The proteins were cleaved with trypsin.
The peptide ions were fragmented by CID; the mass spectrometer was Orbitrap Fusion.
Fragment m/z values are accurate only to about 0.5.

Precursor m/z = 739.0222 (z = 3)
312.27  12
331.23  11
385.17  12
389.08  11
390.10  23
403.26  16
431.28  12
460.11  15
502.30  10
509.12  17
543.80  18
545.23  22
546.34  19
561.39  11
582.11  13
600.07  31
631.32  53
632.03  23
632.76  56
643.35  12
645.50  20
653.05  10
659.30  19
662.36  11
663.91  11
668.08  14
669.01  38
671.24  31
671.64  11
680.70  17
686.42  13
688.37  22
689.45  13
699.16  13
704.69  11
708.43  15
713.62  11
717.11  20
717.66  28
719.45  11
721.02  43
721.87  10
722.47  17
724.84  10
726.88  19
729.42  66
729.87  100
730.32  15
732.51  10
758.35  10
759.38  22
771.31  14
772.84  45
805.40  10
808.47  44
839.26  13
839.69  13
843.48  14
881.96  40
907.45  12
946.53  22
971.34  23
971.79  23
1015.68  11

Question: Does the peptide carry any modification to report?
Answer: Modified: yes (cyclisation to pyroglutamate on the N-terminus and oxidation on M5).

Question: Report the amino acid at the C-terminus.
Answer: Arginine, i.e. R.

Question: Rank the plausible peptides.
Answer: [Gln->pyro-Glu]-QVLEM[Oxidation]AALASNAANKDDAIDR - secure, 99%

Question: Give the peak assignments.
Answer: 385.17 is y3-H2O | 403.26 is y3 | 600.07 is b12^2 or b5 | 631.32 is y18^3 | 645.50 is y12^2 | 669.01 is y19^3 | 671.24 is b6 | 680.70 is y13^2 | 772.84 is y15^2 | 808.47 is y16^2 | 881.96 is y17^2 | 946.53 is y8 or y18^2

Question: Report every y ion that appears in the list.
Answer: y3, y12, y13, y15, y16, y17, y18 and y19.

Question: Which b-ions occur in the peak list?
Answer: b6.